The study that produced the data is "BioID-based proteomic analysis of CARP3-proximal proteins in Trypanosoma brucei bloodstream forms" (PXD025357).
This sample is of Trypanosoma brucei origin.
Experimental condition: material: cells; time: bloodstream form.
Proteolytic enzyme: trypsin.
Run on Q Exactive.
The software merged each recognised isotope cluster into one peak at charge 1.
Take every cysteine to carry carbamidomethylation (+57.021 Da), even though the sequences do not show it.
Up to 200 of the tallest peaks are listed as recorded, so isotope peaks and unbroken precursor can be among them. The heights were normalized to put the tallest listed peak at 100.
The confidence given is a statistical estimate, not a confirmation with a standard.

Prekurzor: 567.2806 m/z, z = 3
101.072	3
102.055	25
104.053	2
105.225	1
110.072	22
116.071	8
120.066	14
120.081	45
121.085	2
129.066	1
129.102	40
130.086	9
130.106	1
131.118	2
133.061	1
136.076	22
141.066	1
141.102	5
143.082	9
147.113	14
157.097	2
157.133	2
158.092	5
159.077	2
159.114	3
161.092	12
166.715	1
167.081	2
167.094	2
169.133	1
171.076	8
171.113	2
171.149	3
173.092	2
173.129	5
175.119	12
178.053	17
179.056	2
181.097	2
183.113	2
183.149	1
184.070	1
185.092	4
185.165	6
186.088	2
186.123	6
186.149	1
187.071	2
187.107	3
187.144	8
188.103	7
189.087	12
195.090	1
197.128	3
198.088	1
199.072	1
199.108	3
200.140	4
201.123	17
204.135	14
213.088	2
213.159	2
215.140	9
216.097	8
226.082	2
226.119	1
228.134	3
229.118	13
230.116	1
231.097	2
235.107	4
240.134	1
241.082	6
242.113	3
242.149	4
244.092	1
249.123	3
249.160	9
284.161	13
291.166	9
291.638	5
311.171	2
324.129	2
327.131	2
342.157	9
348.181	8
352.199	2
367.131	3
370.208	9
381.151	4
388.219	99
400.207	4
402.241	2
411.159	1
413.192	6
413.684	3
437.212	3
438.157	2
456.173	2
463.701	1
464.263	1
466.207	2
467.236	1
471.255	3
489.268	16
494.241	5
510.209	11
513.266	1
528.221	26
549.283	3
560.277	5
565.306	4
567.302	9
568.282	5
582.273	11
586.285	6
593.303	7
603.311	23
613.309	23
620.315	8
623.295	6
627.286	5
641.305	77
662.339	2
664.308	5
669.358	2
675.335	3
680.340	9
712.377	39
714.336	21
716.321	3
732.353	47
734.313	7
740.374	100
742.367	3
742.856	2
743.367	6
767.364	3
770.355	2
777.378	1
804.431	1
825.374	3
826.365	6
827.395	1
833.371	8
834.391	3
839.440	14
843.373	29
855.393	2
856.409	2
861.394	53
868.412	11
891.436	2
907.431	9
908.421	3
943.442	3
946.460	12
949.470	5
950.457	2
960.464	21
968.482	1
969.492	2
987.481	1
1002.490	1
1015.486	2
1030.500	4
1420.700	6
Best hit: FGHADLVVEENTPSGK, 0.99
PTMs: none | Mass error: -0.8 ppm | Share of listed intensity explained: 64% | Backbone bonds with an ion: 13 of 15 | Neutral mass: 1698.820 Da
Peak assignments: 102.055 = Imm-E, 110.072 = Imm-H, 120.081 = Imm-F, 121.085 = Imm-F M+1, 129.102 = y1-H2O+, 130.086 = y1-NH3+, 130.106 = y1-H2O+ M+1, 147.113 = y1+, 157.097 = int PS-CO, 159.077 = int AD-CO, 167.081 = int PS-H2O, 167.094 = int GH-CO, 171.113 = int TP-CO, 181.097 = int TP-H2O, 185.092 = int PS, 185.165 = int LV-CO, 186.123 = y2-H2O+, 187.071 = int AD, 187.107 = y2-NH3+, 188.103 = int NT-CO, 195.090 = int GH, 198.088 = int NT-H2O, 199.108 = int TP, 201.123 = int DL-CO, 204.135 = y2+, 213.159 = int LV, 216.097 = int NT, 226.082 = int EN-H2O, 229.118 = int DL, 242.113 = int PSG, 244.092 = int EN, 291.166 = y3+, 324.129 = int HAD, 342.157 = b3+, 370.208 = y4-H2O+, 381.151 = int GHAD, 388.219 = y4+, 413.192 = b4+, 437.212 = int HADL, 471.255 = y5-H2O+, 489.268 = y5+, 510.209 = b5-H2O+, 528.221 = b5+, 586.285 = y6-NH3+, 603.311 = y6+, 613.309 = a6+, 623.295 = b6-H2O+, 641.305 = b6+, 712.377 = a7+, 714.336 = y7-H2O+, 732.353 = y7+, 740.374 = b7+, 839.440 = b8+, 861.394 = y8+, 943.442 = y9-NH3+, 960.464 = y9+, 968.482 = b9+